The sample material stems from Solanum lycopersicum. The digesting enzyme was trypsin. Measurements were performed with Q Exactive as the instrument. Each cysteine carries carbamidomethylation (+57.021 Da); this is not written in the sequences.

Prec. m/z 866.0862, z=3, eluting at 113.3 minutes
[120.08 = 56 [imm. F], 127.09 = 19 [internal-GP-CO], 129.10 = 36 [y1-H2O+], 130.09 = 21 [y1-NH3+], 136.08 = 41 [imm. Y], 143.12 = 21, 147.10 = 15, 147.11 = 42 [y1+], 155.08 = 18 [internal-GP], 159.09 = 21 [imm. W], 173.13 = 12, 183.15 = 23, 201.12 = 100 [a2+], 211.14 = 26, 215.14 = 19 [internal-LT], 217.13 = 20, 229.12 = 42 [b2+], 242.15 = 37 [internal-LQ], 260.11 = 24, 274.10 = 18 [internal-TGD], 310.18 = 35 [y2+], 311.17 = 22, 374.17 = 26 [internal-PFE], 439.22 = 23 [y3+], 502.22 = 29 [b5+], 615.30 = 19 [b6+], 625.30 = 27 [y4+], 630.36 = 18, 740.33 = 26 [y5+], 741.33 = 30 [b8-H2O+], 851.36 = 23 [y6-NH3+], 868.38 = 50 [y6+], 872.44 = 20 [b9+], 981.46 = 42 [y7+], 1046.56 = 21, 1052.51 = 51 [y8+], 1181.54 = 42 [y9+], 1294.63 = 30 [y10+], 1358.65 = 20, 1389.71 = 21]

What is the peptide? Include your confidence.
1. DLTGDISGLGPFELEALQDWEYK (99%)

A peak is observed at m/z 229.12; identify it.
The peak at m/z 229.12 comes from b2+, that is, the first 2 residues (DL), charge 1+.

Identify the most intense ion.
Peak m/z 201.12 -> a2+: the first 2 residues (DL), charge 1+, minus CO.

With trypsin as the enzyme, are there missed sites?
No missed cleavages.

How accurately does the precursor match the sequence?
Calculated m/z 866.0866 implies an error of -0.5 ppm.